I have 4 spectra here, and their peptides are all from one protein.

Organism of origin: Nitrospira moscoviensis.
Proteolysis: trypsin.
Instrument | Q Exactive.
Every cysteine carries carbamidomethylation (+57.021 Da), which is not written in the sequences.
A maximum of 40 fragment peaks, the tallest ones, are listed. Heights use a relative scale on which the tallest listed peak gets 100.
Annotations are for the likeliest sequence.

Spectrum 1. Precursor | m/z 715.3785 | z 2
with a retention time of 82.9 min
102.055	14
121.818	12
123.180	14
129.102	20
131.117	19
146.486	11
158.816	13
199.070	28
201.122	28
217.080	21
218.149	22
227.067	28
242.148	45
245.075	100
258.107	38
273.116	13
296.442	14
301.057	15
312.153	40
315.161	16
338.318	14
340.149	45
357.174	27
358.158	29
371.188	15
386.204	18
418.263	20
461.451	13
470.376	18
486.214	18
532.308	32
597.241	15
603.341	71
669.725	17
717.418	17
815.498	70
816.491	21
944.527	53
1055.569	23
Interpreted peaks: 218.15 y2 +AK, 418.26 y4 +SL, 532.31 y5 +N, 603.34 y6 +A, 815.50 y8 +VI, 944.53 y9 +E, 245.08 b2 +ED, 358.16 b3 +I, 486.21 b4 +Q, 129.10 y1-H2O, 201.12 y2-NH3, 1055.57 y10-NH3, 227.07 b2-H2O, 340.15 b3-H2O, 597.24 b5-H2O, 102.06 a1, 217.08 a2, 242.15 int(IQ), 258.11 int(QE), 273.12 int(ANS), 357.17 int(DIQ), 371.19 int(IQE)
Ranking:
- EDIQEVIANSLAK - 99%

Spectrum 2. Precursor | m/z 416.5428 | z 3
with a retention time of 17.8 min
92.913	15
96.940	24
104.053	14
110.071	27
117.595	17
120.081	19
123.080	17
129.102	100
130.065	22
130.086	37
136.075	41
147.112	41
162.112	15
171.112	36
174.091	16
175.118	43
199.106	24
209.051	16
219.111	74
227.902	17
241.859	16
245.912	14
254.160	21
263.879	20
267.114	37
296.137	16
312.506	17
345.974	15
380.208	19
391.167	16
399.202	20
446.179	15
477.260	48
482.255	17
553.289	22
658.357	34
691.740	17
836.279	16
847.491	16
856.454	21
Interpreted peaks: 175.12 y1 +R, 658.36 y6, 380.21 y7++ +T, 856.45 y8 +P, 477.26 y9++ +P, 267.11 a2, 104.05 M immonium, 136.08 Y immonium
Ranking:
- YMPPTPNSGKR - 99%

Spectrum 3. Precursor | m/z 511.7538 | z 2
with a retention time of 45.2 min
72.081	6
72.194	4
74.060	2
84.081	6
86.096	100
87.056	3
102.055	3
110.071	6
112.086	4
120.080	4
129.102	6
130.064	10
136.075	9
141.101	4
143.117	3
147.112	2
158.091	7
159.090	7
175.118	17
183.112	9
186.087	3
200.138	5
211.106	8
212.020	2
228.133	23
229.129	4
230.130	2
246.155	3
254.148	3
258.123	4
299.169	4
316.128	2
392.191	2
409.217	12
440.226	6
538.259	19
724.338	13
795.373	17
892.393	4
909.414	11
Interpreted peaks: 175.12 y1 +R, 246.16 y2 +A, 409.22 y3 +Y, 538.26 y4 +E, 724.34 y5 +W, 795.37 y6 +A, 909.41 y7 +N, 228.13 b2 +IN, 299.17 b3 +A, 158.09 y1-NH3, 229.13 y2-NH3, 392.19 y3-NH3, 892.39 y7-NH3, 211.11 b2-NH3, 200.14 a2, 186.09 int(NA), 258.12 int(AW), 316.13 int(WE), 86.10 L/I immonium, 87.06 N immonium, 102.06 E immonium, 112.09 R-NH3 immonium, 136.08 Y immonium, 159.09 W immonium
Ranking:
- INAWEYAR - 99%

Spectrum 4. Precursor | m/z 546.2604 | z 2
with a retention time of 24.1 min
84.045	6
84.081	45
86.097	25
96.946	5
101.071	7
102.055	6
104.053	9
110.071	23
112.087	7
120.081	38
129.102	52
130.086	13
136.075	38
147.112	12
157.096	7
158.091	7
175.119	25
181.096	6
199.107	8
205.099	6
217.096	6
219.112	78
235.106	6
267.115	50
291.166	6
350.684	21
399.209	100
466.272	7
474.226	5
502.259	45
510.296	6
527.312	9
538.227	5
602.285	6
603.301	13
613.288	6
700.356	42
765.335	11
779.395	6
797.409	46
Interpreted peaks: 147.11 y1 +K, 291.17 y3 +SG, 502.26 y5 +PN, 603.30 y6 +T, 700.36 y7 +P, 350.68 y7++, 797.41 y8 +P, 399.21 y8++, 129.10 y1-H2O, 130.09 y1-NH3, 779.40 y8-H2O, 267.12 a2, 181.10 int(PT-H2O), 199.11 int(PT), 84.08 K-NH3 immonium, 104.05 M immonium, 136.08 Y immonium
Ranking:
- YMPPTPNSGK - 99%

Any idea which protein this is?
Lipoprotein (NITMOv2_2289, A0A0K2GCM1).

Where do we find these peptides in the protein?
EDIQEVIANSLAK (58-70), INAWEYAR (132-139), YMPPTPNSGK (195-204), YMPPTPNSGKR (195-205).

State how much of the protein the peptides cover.
32 of 205 amino acid residues (16%).